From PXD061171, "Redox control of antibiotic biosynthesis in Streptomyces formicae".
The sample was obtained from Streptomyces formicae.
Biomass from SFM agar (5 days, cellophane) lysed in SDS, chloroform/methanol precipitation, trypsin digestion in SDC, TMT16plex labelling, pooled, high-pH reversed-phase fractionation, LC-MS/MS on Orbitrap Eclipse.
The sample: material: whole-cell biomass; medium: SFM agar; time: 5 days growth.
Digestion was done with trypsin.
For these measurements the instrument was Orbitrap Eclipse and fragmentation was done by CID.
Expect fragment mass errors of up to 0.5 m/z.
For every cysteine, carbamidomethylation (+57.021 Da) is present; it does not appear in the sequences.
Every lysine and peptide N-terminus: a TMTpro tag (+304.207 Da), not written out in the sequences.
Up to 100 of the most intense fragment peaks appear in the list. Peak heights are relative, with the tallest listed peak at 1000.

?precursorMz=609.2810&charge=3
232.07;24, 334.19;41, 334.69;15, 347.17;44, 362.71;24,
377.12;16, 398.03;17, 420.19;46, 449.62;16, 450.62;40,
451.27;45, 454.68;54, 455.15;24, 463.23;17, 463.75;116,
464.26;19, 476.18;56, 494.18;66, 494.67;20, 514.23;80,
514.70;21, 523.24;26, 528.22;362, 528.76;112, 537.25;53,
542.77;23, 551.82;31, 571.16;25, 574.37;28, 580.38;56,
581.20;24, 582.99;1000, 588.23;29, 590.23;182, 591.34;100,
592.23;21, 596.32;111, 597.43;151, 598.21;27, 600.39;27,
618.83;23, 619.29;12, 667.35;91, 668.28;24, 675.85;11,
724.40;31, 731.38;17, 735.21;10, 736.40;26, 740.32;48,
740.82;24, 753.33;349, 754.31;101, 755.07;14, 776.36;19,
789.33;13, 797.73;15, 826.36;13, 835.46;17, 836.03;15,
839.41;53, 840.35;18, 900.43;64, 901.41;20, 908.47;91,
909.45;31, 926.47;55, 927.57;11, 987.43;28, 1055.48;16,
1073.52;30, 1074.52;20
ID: GYAAGDSFYNEDGR - confident, 99%
Mods: only the fixed ones; Calculated monoisotopic mass: 1824.8239 Da; Precursor error: -1.5 ppm; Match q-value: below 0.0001; Protein: Neprosin PEP catalytic domain-containing protein (KY5_7519, A0A291QLY1); Species: Streptomyces formicae
Annotated peaks: 528.22 is b8-H2O++ | 753.33 is y6+ | 590.23 is y5+ | 463.75 is b7++ | 596.32 is b3+ | 754.31 is y6+ M+1 | 667.35 is b4+ | 908.47 is b7-H2O+ | 494.18 is y8++ | 900.43 is y7+ | 580.38 is y10++ | 476.18 is y4+ | 926.47 is b7+ | 839.41 is b6+ | 537.25 is b8++ | 740.32 is b11++ | 347.17 is y3+ | 450.62 is y7++ | 909.45 is b7-H2O+ M+1 | 551.82 is y9++ | 724.40 is b5+ | 1073.52 is b8+ | 987.43 is y8+ | 668.28 is b4+ M+1 | 232.07 is y2+ | 618.83 is b9++ | 1074.52 is b8+ M+1 | 901.41 is y7+ M+1 | 840.35 is b6+ M+1 | 927.57 is b7+ M+1